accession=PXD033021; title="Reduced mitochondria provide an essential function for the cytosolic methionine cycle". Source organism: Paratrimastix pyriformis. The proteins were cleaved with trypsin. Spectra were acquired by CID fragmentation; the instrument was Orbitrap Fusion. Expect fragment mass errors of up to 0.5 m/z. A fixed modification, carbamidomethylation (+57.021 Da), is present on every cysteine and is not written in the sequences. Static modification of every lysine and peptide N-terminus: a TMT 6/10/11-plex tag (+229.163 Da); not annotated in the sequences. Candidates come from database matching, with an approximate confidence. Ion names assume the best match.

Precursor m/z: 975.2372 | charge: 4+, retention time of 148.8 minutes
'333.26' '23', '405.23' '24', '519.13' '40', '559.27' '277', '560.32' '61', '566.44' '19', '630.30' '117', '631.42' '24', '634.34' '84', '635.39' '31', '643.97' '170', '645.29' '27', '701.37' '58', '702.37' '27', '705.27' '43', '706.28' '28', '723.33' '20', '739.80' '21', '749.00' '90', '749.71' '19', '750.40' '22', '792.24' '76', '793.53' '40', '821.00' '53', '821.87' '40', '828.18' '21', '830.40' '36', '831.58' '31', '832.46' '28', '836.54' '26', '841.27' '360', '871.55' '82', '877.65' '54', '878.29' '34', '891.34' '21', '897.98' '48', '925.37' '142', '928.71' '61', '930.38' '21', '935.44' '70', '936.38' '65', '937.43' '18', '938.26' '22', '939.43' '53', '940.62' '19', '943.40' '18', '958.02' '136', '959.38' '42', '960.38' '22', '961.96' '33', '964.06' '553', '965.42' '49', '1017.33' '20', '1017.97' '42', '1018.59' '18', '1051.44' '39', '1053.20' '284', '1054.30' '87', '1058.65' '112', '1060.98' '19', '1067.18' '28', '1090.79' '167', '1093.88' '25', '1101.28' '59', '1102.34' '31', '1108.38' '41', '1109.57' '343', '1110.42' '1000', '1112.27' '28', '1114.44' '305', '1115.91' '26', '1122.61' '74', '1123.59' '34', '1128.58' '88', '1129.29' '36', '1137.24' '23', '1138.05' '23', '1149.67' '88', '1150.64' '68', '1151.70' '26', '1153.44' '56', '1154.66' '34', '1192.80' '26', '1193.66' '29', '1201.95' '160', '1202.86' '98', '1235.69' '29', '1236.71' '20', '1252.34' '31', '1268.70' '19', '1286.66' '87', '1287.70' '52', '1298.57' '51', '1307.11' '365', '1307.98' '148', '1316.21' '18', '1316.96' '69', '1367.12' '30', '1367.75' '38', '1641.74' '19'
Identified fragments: 333.26 = y(3) | 559.27 = y(5) | 630.30 = y(6) | 701.37 = y(7) | 830.40 = y(8) | 959.38 = y(9) | 1286.66 = y(12) | 643.97 = y(12)++ | 749.00 = y(14)++ | 841.27 = y(16)++ | 1053.20 = b(15)++ | 1201.95 = b(18)++ | 1307.11 = b(20)++ | 1109.57 = y(21)++ or b(16)++ | 560.32 = y(5) M+1 | 631.42 = y(6) M+1 | 702.37 = y(7) M+1 | 960.38 = y(9) M+1 | 1287.70 = y(12) M+1
Candidates:
* YMPLQQWLYLDHSEALPSPLPTEEEAAPEGTR (high, 90%)
Modifications: only the fixed ones; Molecular formula: C173[13C]4H266N41[15N]O55S; Calculated mass: 3896.9134 Da; Precursor error: +1.6 ppm; Backbone bonds with an ion: 10 of 31; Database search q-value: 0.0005; Protein match: Ubiquitin-activating enzyme E1 1 (PAPYR_7259, A0ABQ8UDI7)